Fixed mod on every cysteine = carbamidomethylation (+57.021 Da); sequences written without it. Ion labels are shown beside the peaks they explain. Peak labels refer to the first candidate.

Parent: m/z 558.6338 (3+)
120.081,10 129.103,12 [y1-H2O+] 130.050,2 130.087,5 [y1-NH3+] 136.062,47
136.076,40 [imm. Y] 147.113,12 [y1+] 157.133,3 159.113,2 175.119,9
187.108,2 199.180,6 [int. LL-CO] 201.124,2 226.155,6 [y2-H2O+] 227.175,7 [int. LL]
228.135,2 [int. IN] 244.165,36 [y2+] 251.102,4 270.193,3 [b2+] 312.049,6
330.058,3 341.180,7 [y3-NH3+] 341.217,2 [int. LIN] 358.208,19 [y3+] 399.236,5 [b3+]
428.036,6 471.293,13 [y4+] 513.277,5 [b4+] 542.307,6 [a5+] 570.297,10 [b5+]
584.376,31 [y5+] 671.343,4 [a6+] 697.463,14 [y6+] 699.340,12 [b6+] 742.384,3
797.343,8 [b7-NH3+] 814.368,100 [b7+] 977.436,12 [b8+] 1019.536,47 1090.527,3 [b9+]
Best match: RLENGEDYLLINPK (firm)
Modified residues: none
Molecular formula: C74H120N20O24
Bonds covered: 12 of 13
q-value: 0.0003

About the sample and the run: The peptides result from digestion with trypsin.